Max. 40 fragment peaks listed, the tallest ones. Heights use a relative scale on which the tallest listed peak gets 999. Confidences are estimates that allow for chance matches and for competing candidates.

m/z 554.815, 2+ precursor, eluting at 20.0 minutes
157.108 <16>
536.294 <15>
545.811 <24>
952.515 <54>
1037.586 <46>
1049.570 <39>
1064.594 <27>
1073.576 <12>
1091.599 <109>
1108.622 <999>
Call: RPITPPRNSA (low)
Neutral mass: 1107.615 Da
Peak identities: 545.811: precursor-H2O 2+, 952.515: y9, 1108.622: precursor

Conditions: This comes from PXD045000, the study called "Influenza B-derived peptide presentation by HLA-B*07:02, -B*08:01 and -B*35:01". Taxon: Homo sapiens. Sample conditions: strain: C1R.B*07:02; material: B-lymphoblastoid cells; genotype: transfected with HLA-B*07:02; treatment: uninfected; extract: HLA class I peptides immunopurified with W6/32 antibody; fraction: pool 6. Proteolytic digestion was not part of the sample preparation. The data come from Q Exactive.